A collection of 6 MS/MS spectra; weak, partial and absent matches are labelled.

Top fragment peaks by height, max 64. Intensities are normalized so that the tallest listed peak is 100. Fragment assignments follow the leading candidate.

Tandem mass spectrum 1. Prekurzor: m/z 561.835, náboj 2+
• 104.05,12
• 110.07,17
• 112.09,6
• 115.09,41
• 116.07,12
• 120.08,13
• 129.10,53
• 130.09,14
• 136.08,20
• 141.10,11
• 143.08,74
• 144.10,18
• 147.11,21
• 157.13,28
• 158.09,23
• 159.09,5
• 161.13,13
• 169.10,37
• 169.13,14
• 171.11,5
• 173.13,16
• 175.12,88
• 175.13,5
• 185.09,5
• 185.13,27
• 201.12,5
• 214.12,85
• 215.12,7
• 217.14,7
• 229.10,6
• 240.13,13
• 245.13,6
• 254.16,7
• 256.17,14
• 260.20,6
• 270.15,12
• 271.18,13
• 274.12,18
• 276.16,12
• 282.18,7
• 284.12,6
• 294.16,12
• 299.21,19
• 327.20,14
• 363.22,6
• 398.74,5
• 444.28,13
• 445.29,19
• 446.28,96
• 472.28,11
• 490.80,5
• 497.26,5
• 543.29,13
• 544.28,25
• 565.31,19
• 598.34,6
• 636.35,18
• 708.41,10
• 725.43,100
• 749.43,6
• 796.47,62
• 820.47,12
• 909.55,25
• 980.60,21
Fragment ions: no ion series assigned
ID: unassigned

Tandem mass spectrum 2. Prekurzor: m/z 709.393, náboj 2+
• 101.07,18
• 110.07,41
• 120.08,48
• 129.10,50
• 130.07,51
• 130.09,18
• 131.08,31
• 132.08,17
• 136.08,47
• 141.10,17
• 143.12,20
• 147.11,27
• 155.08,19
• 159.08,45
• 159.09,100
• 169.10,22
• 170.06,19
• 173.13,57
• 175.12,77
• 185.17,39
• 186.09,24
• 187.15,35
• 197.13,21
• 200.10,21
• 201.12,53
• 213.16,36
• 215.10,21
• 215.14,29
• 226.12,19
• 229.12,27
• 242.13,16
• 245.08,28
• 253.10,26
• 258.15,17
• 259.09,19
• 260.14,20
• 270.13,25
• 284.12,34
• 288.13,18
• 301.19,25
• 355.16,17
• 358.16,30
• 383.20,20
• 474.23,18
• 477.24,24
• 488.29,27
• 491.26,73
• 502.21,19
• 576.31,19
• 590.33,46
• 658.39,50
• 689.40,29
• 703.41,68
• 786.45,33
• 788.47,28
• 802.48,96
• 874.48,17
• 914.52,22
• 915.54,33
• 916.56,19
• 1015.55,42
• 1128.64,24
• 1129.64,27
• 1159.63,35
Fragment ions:
175.12 → y1 +R
488.29 → y4 +AIE
658.39 → y6 +GL
786.45 → y7 +Q
914.52 → y8 +Q
1015.55 → y9 +T
1128.64 → y10 +L
288.13 → b2 +WT
270.13 → b2-H2O
260.14 → a2
101.07 → imm. Q
159.09 → imm. W
1129.64 → y10 M+1
ID: WTLTQQGLAIER at M+2, probability 99%
Cleavages seen: 7 of 11; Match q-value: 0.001; Protein: 4a-hydroxytetrahydrobiopterin dehydratase (NCU06401, Q7S9E6); Organism: Neurospora crassa; Order not shown by the fragments: W1-T2, G7-L8, A9-E11

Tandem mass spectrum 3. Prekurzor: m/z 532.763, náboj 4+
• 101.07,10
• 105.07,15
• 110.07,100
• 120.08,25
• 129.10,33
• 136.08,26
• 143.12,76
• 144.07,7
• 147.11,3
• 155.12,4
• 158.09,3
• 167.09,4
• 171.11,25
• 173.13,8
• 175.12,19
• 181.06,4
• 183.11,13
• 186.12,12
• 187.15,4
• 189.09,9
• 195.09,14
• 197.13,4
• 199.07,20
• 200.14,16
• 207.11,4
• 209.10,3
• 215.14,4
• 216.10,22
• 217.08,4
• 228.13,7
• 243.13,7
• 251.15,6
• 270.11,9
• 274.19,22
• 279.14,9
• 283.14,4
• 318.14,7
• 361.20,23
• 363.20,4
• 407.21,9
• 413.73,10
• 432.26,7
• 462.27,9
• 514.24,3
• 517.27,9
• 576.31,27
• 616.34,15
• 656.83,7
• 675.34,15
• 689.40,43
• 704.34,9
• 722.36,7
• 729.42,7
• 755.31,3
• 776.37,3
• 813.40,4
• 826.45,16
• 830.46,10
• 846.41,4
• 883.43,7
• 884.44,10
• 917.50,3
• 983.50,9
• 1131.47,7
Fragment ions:
175.12 → y1 +R
363.20 → y3 +ST
462.27 → y4 +V
576.31 → y5 +N
689.40 → y6 +L
826.45 → y7 +H
413.73 → y7²⁺
656.83 → y12²⁺
722.36 → y13²⁺ +M
171.11 → b2 +AV
776.37 → b15²⁺
158.09 → y1-NH3
143.12 → a2
167.09 → int. GH-CO
189.09 → int. ST
195.09 → int. GH
200.14 → int. NL-CO
228.13 → int. NL
251.15 → int. LH
110.07 → imm. H
136.08 → imm. Y
ID: AVVGYGHMGDSNLHLNVSTR at M+1, probability 90%
Cleavages seen: 9 of 19; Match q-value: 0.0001; Protein: D-lactate dehydrogenase (cytochrome) (NCU06441, Q7RYX6); Organism: Neurospora crassa; Order not shown by the fragments: A1-V2, V3-H7, G9-L13, S18-T19

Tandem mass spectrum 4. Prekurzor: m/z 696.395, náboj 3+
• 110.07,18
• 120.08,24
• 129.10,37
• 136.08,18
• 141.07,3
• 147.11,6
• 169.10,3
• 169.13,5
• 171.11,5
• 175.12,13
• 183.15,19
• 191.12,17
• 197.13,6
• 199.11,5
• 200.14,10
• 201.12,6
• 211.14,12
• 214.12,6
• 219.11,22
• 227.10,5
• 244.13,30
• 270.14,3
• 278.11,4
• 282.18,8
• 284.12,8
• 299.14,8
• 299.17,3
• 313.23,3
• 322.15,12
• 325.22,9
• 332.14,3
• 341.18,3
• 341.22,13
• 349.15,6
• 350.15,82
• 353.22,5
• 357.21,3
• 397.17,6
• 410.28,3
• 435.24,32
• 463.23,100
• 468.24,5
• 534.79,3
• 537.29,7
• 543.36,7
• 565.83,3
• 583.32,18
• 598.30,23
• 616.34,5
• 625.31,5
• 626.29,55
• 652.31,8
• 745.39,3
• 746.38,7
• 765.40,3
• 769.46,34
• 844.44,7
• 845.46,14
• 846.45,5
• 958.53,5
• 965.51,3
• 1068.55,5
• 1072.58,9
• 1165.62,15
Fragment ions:
175.12 → y1 +R
543.36 → y5
769.46 → y7 +PE
534.79 → y10²⁺ +PSD
1165.62 → y11 +P
583.32 → y11²⁺
284.12 → b3 +ADP
468.24 → b5 +IA
ID: ADPIAKPVKPPSDPELAALR at M+2, probability 85%
Cleavages seen: 7 of 19; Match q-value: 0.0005; Protein: SYO1-like TPR repeats domain-containing protein (NCU07714, Q7S9J2); Organism: Neurospora crassa; Order not shown by the fragments: A1-P3, I4-A5, K6-K9, P11-D13, P14-E15, L16-L19

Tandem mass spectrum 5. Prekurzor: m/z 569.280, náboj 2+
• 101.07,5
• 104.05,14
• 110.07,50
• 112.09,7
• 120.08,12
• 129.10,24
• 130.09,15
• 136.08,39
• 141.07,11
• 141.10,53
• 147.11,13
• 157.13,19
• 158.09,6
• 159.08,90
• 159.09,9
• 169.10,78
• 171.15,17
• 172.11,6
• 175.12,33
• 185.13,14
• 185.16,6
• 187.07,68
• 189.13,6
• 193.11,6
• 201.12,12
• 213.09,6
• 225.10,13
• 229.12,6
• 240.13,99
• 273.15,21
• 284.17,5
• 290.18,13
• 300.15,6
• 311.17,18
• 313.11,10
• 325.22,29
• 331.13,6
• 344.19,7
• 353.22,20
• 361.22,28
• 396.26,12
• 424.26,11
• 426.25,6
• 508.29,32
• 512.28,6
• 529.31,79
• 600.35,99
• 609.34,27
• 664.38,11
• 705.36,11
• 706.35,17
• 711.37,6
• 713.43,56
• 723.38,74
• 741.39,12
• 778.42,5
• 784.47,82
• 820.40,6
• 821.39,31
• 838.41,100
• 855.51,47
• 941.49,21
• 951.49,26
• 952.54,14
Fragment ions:
189.13 → y1 +R[+14.0157]
290.18 → y2 +T
361.22 → y3 +A
508.29 → y4 +F
609.34 → y5 +T
723.38 → y6 +N
838.41 → y7 +D
951.49 → y8 +L
187.07 → b2 +DA
300.15 → b3 +L
172.11 → y1-NH3
273.15 → y2-NH3
344.19 → y3-NH3
706.35 → y6-NH3
820.40 → y7-H2O
821.39 → y7-NH3
159.08 → a2
313.11 → int. DNT-H2O
331.13 → int. DNT
120.08 → imm. F
ID: DALDNTFATR[+14.0157], probability 85%
Cleavages seen: 8 of 9; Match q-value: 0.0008; Protein: 40S ribosomal protein S4 (NCU02181, Q7SE03); Organism: Neurospora crassa; Order not shown by the fragments: D1-A2

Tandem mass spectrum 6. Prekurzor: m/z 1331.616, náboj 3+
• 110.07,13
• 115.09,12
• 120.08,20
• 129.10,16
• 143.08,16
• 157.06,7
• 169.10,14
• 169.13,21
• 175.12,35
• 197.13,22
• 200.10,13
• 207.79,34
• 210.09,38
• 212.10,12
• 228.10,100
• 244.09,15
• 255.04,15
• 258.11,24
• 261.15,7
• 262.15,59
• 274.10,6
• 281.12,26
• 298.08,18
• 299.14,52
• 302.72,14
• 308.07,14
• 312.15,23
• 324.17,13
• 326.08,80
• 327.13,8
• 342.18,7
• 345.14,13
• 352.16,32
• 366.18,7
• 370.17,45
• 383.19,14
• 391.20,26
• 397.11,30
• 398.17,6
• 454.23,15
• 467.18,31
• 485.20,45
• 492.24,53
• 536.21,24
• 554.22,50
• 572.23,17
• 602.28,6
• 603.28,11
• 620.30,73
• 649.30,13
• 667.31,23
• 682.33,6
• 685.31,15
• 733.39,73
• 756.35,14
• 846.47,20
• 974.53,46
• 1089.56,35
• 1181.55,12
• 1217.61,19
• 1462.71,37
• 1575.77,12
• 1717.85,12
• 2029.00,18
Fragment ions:
175.12 → y1 +R
262.15 → y2 +S
391.20 → y3 +E
492.24 → y4 +T
620.30 → y5 +Q
733.39 → y6 +I
846.47 → y7 +I
974.53 → y8 +Q
1089.56 → y9 +D
1217.61 → y10 +Q
1462.71 → y12 +MN
1575.77 → y13 +I
1717.85 → y15 +AA
2029.00 → y18 +PVD
255.04 → b2 +S[+79.9663]S
326.08 → b3 +A
397.11 → b4 +A
602.28 → y5-H2O
603.28 → y5-NH3
157.06 → b2-H3PO4
228.10 → b3-H3PO4
308.07 → b3-H2O
299.14 → b4-H3PO4
370.17 → b5-H3PO4
485.20 → b6-H3PO4
572.23 → b7-H3PO4
685.31 → b8-H3PO4
756.35 → b9-H3PO4
298.08 → a3
115.09 → int. AA-CO
143.08 → int. AA
169.13 → int. PV-CO
197.13 → int. PV
244.09 → int. QD
258.11 → int. AAD
274.10 → int. ADS
312.15 → int. DPV
342.18 → int. NIN
345.14 → int. AADS
366.18 → int. HLD
383.19 → int. PVDA
454.23 → int. PVDAA
110.07 → imm. H
ID: S[+79.9663]SAAADSIANSNINTTHLDPVDAAIMNQDQIIQTESR at M+1, probability 60% / SS[+79.9663]AAADSIANSNINTTHLDPVDAAIMNQDQIIQTESR at M+1, probability 35%
Protein: choline-phosphate cytidylyltransferase (NCU03880, Q7RXH0); Organism: Neurospora crassa

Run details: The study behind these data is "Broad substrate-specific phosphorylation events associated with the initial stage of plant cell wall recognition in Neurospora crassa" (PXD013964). Material from Neurospora crassa was analysed. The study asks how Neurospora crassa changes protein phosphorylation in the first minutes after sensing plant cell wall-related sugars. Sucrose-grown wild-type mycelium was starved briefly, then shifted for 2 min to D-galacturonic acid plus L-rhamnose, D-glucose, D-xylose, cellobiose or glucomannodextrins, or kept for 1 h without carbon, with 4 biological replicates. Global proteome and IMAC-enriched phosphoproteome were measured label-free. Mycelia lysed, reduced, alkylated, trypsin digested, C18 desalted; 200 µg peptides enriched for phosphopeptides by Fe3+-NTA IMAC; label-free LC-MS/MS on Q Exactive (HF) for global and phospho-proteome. For digestion, trypsin was used.